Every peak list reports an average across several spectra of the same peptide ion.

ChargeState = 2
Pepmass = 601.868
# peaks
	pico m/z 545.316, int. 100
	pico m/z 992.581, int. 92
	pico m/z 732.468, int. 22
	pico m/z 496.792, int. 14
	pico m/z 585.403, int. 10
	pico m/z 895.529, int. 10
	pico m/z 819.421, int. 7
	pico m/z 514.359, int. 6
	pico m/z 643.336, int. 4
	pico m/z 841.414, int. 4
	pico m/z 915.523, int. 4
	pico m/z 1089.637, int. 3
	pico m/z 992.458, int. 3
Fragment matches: 514.359 = y4, 585.403 = y5 +A, 732.468 = y6 +F, 895.529 = y7 +Y, 992.581 = y8 +P, 496.792 = y8++, 1089.637 = y9 +P, 545.316 = y9++, 915.523 = b8
Possible identities:
1) IPPYFALIIR	secure, 99%
PTMs: none; Theoretical neutral mass: 1201.7223 Da; Share of listed intensity explained: 94%; Cleavages seen: 7 of 9; Residues the ladder does not order: I9-R10

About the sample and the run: Material from Zea mays was analysed. Fragmented using CID.